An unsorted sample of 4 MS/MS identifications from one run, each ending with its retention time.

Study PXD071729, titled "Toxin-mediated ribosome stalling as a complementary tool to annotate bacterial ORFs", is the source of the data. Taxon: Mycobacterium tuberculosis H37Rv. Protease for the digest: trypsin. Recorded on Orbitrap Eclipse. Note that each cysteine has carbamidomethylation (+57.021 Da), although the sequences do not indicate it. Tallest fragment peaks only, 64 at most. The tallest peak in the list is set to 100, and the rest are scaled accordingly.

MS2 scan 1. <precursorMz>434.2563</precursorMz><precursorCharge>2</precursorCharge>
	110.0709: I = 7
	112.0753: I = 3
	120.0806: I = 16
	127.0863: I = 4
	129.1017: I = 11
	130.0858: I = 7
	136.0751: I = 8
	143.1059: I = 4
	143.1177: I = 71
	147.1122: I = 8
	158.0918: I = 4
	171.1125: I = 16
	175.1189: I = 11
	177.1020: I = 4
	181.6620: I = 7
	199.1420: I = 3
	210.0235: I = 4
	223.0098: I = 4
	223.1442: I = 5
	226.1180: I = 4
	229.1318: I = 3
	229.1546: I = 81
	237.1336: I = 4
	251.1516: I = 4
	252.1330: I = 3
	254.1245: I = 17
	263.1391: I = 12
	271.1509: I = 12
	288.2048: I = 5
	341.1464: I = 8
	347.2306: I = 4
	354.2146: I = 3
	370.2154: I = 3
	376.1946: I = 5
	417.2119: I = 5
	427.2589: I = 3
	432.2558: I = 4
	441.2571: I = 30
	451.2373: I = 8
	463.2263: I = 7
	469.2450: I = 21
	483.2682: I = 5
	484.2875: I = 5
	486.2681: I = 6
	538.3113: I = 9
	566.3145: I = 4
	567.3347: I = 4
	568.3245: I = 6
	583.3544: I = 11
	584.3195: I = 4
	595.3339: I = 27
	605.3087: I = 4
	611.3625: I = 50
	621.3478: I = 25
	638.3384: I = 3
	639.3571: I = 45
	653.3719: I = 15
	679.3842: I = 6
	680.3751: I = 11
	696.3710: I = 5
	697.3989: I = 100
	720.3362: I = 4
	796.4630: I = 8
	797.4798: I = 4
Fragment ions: 697.3989 y6 | 229.1546 y2 | 143.1177 a2 | 611.3625 a6 | 639.3571 b6 | 441.2571 b4 | 621.3478 b6-H2O | 171.1125 b2 | 271.1509 int(NR) | 583.3544 y5 | 680.3751 y6-NH3 | 538.3113 b5 | 796.4630 y7 | 679.3842 y6-H2O | 427.2589 y4
Sequence: AVNRPTPL [high, 99%]
Retention time: 42.9 min

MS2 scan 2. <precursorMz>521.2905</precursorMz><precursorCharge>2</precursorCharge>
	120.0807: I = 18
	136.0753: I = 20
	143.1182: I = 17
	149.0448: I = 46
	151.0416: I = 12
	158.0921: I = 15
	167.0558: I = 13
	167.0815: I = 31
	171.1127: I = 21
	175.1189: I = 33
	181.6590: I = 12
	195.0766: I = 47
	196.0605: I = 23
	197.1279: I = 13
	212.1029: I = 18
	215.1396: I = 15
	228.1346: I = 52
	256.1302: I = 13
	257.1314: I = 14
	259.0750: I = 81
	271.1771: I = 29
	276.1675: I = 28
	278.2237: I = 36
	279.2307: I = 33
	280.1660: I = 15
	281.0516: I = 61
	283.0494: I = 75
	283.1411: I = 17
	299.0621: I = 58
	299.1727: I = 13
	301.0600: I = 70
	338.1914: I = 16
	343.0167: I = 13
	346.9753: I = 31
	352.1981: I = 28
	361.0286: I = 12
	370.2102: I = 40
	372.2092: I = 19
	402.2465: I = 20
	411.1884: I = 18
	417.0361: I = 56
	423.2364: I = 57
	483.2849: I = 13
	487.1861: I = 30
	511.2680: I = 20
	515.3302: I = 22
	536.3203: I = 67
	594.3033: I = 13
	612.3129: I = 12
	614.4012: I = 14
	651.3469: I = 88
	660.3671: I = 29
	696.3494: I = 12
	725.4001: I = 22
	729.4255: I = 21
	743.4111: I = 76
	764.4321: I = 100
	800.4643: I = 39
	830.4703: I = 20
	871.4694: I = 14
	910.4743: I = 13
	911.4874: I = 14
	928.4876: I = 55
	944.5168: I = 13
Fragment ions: 743.4111 y6 | 928.4876 y9 | 228.1346 b3 | 370.2102 y3 | 271.1771 a4 | 352.1981 y3-H2O | 725.4001 y6-H2O | 171.1127 b2 | 136.0753 Imm-Y | 511.2680 int(PYLH) | 372.2092 y6²⁺ | 283.1411 int(GGAP) | 143.1182 a2 | 215.1396 y2-H2O | 871.4694 y8 | 483.2849 y4 | 910.4743 b9 | 299.1727 b4 | 612.3129 int(PYLHT)
Sequence: IGGAPYLHTL [high, 99%]
Retention time: 79.0 min

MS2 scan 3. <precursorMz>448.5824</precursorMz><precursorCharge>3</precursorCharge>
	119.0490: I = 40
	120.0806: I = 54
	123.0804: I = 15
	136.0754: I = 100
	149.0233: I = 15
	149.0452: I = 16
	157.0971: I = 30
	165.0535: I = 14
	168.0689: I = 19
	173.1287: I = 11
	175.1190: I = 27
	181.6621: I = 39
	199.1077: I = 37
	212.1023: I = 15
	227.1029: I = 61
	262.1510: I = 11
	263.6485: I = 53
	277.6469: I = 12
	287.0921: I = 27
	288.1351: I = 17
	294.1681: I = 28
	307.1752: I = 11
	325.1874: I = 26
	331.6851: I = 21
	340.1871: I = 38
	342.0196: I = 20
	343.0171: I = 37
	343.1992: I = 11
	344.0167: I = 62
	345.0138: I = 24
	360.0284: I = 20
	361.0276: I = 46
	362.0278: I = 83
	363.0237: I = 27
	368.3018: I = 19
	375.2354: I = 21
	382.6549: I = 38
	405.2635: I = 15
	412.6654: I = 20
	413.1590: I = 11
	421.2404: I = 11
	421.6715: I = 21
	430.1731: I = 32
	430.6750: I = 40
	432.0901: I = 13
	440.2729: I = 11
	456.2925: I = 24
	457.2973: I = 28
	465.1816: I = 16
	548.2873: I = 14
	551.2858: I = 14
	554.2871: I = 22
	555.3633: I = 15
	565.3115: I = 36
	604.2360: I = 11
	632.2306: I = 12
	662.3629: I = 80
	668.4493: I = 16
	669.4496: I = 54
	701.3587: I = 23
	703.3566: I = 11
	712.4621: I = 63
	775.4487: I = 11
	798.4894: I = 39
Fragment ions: 662.3629 y5 | 565.3115 y4 | 175.1190 y1 | 325.1874 b3-H2O | 331.6851 y5²⁺ | 375.2354 y3 | 212.1023 b2-H2O | 548.2873 y4-NH3 | 551.2858 b5-H2O | 775.4487 y6 | 262.1510 y2 | 343.1992 b3
Sequence: QTIPELPW[Trp->Kynurenin]LSR [fairly high, 90%]
Retention time: 100.6 min

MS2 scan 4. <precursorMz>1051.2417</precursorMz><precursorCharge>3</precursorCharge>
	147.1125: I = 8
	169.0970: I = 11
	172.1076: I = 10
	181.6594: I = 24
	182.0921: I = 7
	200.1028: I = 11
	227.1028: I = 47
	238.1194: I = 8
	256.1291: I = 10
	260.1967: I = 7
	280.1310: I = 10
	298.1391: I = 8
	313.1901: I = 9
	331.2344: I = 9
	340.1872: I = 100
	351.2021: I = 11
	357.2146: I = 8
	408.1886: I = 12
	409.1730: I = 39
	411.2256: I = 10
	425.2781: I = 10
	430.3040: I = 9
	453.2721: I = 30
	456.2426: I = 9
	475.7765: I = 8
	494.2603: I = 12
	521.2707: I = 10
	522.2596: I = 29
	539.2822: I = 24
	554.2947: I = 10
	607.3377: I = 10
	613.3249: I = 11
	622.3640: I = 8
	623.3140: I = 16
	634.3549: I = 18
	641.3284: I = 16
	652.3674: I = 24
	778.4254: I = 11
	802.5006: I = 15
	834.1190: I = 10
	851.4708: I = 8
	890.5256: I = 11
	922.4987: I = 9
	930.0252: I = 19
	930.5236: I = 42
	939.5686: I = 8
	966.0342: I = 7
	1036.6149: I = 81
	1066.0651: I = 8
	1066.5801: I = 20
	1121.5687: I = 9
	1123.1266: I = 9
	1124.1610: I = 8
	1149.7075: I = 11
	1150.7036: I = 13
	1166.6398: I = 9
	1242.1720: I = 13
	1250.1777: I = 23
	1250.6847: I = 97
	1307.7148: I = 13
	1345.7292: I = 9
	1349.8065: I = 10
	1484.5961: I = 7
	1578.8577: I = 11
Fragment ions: 340.1872 int(PEL) | 1250.6847 y27²⁺ | 1036.6149 y10 | 227.1028 int(PE) | 930.5236 y19²⁺ | 409.1730 b4-NH3 | 453.2721 int(PELL) | 522.2596 b5-NH3 | 652.3674 b6 | 539.2822 b5 | 1066.5801 y23²⁺ | 634.3549 b6-H2O | 802.5006 y8 | 1150.7036 y11+i | 1242.1720 y27-NH3²⁺ | 408.1886 b4-H2O | 200.1028 b2 | 169.0970 int(AP) | 1149.7075 y11 | 1578.8577 y16 | 521.2707 b5-H2O | 256.1291 int(PAS) | 280.1310 b3-NH3 | 411.2256 int(APEL) | 172.1076 a2 | 331.2344 y3 | 1123.1266 y24²⁺ | 430.3040 y4 | 1166.6398 y25²⁺ | 298.1391 int(APE) | 939.5686 y9 | 238.1194 int(PAS-H2O) | 147.1125 y1 | 260.1967 y2 | 966.0342 y20²⁺ | 182.0921 b2-H2O
Sequence: QAPELLPASISGGAPLAGGDAQ[Deamidated]LPHGTTIVALK [fairly high, 90%]
Retention time: 101.5 min